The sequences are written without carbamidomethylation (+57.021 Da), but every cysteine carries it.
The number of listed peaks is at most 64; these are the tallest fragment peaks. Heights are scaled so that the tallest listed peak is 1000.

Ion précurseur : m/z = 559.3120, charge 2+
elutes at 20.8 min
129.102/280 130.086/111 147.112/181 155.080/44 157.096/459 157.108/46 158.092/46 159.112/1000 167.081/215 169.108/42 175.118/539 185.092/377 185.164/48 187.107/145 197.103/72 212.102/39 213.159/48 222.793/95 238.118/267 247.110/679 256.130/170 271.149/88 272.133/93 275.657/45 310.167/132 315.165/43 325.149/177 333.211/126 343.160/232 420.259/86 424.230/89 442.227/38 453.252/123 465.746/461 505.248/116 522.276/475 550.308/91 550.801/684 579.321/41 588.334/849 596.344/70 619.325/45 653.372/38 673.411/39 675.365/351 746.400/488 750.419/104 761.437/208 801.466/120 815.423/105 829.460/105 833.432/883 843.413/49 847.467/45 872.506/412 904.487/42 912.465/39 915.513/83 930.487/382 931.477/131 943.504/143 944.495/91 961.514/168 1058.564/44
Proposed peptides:
1. RGGPPGPPINR	confident, 99%
Modifications: none | Elemental formula: C48H80N18O13 | Theoretical neutral mass: 1116.6152 Da | Share of listed intensity explained: 27% | Backbone bonds with an ion: 9 of 10 | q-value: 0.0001 | From protein: Eukaryotic translation initiation factor 4 gamma 1 (Eif4g1, Q6NZJ6) | Neutral mass: 1116.609 Da | Order not shown by the fragments: P8-I9
Assignments: y1 at 175.118; y5 at 596.344; y6 at 653.372; y7 at 750.419; y8 at 847.467; y9 at 904.487; y10 at 961.514; b3 at 271.149; b6 at 522.276; b7 at 619.325; b7^2 at 310.167; b9 at 829.460; b10 at 943.504; y1-H2O at 157.108; y1-NH3 at 158.092; y2-NH3 at 272.133; y5-NH3 at 579.321; y10-NH3 at 944.495; b2-NH3 at 197.103; b6-NH3 at 505.248; a9 at 801.466; a10 at 915.513; parent-H2O^2 at 550.308; parent-NH3^2 at 550.801; int. GGP at 212.102

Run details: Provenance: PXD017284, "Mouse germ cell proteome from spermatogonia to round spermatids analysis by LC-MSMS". Sample species: Mus musculus. Sample details: material: male germ cells; fraction: fraction 5. enzyme=trypsin. MS2 spectra: HCD, acquired on Q Exactive HF.